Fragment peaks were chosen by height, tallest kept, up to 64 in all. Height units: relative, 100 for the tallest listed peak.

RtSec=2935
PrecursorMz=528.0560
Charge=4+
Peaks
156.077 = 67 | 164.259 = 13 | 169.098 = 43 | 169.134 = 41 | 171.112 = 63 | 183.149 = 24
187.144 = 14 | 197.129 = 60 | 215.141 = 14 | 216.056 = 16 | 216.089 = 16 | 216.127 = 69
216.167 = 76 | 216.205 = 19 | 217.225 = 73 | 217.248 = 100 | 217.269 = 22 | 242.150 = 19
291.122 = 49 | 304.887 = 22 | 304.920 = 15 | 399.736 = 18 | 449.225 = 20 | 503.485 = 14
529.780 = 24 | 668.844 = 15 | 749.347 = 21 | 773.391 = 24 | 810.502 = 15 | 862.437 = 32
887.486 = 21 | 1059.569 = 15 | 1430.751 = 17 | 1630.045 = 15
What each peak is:
156.077  y(1)+
171.112  b(2)+
862.437  y(7)+
529.780  y(9)++
749.347  y(6)+
449.225  y(4)+
242.150  b(3)+
1430.751  y(13)+
Sequence: VAAPVIKTIASPVLYHGVHH
ID confidence: 90%
Other possibilities: none found
PTMs: none
Calculated monoisotopic mass: 2108.1895 Da
Precursor mass error: +2.6 ppm
Matched intensity: 24%
From protein: Uncharacterized protein (HERILL_LOCUS5723, A0A7R8ULE5)
Organism: Hermetia illucens

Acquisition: Source species: Hermetia illucens. Sample details: material: whole larvae; time: fifth-instar larvae, 24 h after challenge; treatment: untreated control; extract: 8 M urea lysate, ultrafiltration filtrate (peptides). Sample preparation did not include digestion with a protease. Instrument: Q Exactive HF-X, HCD.